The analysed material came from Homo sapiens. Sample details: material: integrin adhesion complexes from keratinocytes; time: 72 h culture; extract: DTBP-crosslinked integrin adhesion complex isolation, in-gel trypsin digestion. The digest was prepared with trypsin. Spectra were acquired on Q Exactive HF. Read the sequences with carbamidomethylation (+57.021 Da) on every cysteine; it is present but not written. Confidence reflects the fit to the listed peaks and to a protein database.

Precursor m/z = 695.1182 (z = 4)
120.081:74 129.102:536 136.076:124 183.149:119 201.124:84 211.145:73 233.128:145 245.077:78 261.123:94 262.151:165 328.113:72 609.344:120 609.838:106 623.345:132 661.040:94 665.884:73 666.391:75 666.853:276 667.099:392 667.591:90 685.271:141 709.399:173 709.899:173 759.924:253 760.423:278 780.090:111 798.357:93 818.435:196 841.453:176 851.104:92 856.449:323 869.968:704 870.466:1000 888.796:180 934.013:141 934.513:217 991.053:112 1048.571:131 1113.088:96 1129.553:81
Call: LPN(+0.98)DLEDLKGYTSLSLFLQRPNSR (prob. 25%) / another sequence or form (prob. 75%)
Observed mass: 2776.444 Da
Peak labels:
120.081:74 [imm(F)] 129.102:536 [?] 136.076:124 [imm(Y)] 183.149:119 [a2] 201.124:84 [?] 211.145:73 [b2] 233.128:145 [?] 245.077:78 [?] 261.123:94 [?] 262.151:165 [y2] 328.113:72 [int PN(+0.98)D] 609.344:120 [y10²⁺] 609.838:106 [?] 623.345:132 [?] 661.040:94 [?] 665.884:73 [y11²⁺] 666.391:75 [y11²⁺ 13C] 666.853:276 [?] 667.099:392 [?] 667.591:90 [?] 685.271:141 [int PN(+0.98)DLED] 709.399:173 [y12²⁺] 709.899:173 [y12²⁺ 13C] 759.924:253 [y13²⁺] 760.423:278 [y13²⁺ 13C] 780.090:111 [?] 798.357:93 [b7] 818.435:196 [?] 841.453:176 [y14²⁺] 851.104:92 [?] 856.449:323 [y22³⁺] 869.968:704 [y15²⁺] 870.466:1000 [y15²⁺ 13C] 888.796:180 [y23³⁺] 934.013:141 [y16²⁺] 934.513:217 [y16²⁺ 13C] 991.053:112 [?] 1048.571:131 [?] 1113.088:96 [?] 1129.553:81 [?]